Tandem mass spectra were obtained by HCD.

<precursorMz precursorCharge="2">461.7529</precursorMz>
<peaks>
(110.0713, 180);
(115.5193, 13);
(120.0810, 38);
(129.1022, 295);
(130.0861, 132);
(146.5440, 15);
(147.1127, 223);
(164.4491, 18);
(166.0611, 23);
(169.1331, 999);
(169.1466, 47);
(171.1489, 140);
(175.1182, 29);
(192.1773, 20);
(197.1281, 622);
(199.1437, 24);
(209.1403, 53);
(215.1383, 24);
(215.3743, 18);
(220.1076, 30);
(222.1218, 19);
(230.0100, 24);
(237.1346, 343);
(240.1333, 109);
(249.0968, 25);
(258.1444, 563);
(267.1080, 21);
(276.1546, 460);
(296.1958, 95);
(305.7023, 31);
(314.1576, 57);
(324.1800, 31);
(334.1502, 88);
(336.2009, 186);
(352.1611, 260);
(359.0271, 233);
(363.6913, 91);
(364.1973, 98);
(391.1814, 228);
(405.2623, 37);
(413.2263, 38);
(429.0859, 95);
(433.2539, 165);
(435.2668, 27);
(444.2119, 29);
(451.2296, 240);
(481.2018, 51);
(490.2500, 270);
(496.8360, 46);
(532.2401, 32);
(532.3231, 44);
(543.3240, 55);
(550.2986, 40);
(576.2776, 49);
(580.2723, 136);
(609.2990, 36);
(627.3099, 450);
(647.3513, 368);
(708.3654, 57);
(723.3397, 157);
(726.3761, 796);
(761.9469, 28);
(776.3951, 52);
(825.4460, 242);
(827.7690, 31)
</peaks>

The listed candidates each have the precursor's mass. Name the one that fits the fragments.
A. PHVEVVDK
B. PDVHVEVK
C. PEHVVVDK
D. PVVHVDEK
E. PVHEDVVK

Choice D, PVVHVDEK.

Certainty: 0.99
Ion assignments:
m/z 147.1127: y1 +K
m/z 276.1546: y2 +E
m/z 391.1814: y3 +D
m/z 490.2500: y4 +V
m/z 627.3099: y5 +H
m/z 314.1576: y5(2+)
m/z 726.3761: y6 +V
m/z 363.6913: y6(2+)
m/z 825.4460: y7 +V
m/z 413.2263: y7(2+)
m/z 197.1281: b2 +PV
m/z 296.1958: b3 +V
m/z 433.2539: b4 +H
m/z 532.3231: b5 +V
m/z 647.3513: b6 +D
m/z 324.1800: b6(2+)
m/z 776.3951: b7 +E
m/z 129.1022: y1-H2O
m/z 130.0861: y1-NH3
m/z 258.1444: y2-H2O
m/z 609.2990: y5-H2O
m/z 708.3654: y6-H2O
m/z 169.1331: a2
m/z 405.2623: a4
m/z 171.1489: int(VV-CO)
m/z 199.1437: int(VV)
m/z 209.1403: int(VH-CO)
m/z 237.1346: int(VH)
m/z 336.2009: int(VVH)
m/z 352.1611: int(HVD)
m/z 451.2296: int(VHVD)
m/z 481.2018: int(HVDE)
m/z 110.0713: imm H